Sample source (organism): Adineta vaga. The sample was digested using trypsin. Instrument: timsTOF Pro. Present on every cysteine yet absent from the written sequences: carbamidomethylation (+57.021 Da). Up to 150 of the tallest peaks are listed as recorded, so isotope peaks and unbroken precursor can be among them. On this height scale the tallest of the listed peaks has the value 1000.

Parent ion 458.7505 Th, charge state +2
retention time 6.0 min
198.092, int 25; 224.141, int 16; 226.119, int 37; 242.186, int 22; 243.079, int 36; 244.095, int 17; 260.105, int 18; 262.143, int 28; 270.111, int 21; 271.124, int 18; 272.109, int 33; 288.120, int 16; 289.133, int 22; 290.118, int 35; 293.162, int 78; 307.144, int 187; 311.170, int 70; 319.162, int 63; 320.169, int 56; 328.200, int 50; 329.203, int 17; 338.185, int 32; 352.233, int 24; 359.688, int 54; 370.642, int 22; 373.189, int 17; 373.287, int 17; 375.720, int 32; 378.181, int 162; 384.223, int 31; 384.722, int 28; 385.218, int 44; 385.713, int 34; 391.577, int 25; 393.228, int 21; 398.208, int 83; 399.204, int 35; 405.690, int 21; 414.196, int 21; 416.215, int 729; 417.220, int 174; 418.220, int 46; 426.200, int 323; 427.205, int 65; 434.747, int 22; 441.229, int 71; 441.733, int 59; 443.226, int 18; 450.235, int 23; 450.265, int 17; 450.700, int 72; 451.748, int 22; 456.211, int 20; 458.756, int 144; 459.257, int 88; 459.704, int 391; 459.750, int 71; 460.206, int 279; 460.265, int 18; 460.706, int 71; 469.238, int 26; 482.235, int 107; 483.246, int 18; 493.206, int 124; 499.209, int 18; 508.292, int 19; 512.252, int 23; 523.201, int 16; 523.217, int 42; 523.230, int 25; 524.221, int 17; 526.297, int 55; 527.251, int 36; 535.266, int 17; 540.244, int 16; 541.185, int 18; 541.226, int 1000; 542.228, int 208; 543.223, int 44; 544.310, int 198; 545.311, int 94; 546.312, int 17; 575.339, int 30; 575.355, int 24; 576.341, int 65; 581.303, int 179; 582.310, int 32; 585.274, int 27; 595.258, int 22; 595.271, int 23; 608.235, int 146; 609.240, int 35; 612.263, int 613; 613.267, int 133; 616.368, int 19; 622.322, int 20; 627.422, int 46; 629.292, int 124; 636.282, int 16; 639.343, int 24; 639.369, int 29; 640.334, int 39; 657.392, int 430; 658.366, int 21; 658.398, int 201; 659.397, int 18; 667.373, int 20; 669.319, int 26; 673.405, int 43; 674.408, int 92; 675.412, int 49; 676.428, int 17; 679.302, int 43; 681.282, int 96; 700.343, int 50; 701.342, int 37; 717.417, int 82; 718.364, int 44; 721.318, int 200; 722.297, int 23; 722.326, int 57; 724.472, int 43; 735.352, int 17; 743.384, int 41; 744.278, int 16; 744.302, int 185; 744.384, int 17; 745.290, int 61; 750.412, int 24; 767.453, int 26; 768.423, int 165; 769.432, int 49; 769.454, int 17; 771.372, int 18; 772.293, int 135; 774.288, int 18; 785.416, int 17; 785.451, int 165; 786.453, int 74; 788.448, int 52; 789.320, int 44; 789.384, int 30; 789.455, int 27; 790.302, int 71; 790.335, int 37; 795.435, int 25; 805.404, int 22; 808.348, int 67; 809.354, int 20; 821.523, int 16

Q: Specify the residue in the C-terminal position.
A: Residue: lysine (K).

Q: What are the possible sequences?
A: MQLKPGDK, confident, 99%

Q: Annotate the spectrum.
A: 243.079: b2-NH3 | 260.105: b2 | 262.143: y2 | 270.111: internal PGD | 319.162: y3 | 373.189: b3 | 384.223: y7-H2O 2+ | 384.722: y7-H2O 2+ iso1 | 393.228: y7 2+ | 398.208: y4-H2O | 416.215: y4 | 417.220: y4 iso1 | 418.220: y4 iso2 | 450.235: parent-NH3 2+ | 526.297: y5-H2O | 544.310: y5 | 545.311: y5 iso1 | 546.312: y5 iso2 | 581.303: b5-NH3 | 582.310: b5-NH3 iso1 | 657.392: y6 | 658.398: y6 iso1 | 659.397: y6 iso2 | 767.453: y7-H2O | 768.423: y7-NH3 | 769.432: y7-NH3 iso1 | 785.451: y7 | 786.453: y7 iso1

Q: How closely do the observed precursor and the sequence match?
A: theoretical_mz=458.7497; error=+1.8 ppm.

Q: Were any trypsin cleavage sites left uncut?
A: There are none.

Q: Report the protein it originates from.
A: Methyltransferase (XAT740_LOCUS144, A0A813P9Z6, Adineta ricciae), residues 87 to 94 (not unique: other genes encoding it, 4).